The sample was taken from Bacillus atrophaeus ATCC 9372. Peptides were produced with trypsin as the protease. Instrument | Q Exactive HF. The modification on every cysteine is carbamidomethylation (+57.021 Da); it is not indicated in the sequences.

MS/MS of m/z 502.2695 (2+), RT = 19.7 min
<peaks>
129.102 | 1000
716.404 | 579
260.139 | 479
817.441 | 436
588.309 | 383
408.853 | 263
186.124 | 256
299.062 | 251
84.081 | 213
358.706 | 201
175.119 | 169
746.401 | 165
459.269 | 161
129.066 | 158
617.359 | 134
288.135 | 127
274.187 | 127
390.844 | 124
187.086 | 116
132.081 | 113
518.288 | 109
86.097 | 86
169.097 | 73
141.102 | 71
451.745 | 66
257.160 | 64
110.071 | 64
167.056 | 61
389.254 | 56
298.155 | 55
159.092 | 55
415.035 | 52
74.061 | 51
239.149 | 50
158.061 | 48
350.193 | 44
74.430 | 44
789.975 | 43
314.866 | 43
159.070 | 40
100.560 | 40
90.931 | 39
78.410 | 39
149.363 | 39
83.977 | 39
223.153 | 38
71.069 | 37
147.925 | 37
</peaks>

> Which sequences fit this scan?
TWKEQGVR
Assignment confidence: confident

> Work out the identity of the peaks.
y1 175.12, y2 274.19, y4 459.27, y5 588.31, y6 716.40, y6 2+ 358.71, y7 2+ 451.75, b2 288.14, y2-NH3 257.16, y6-NH3 2+ 350.19, a1 74.06, a2 260.14, Imm-K-NH3 84.08, Imm-W 159.09
Another precursor seems to contribute: GKAEVETIR, 2+, precursor 501.78. Ions: b2 186.12, y3 389.25, y5 617.36, y6 746.40, y7 817.44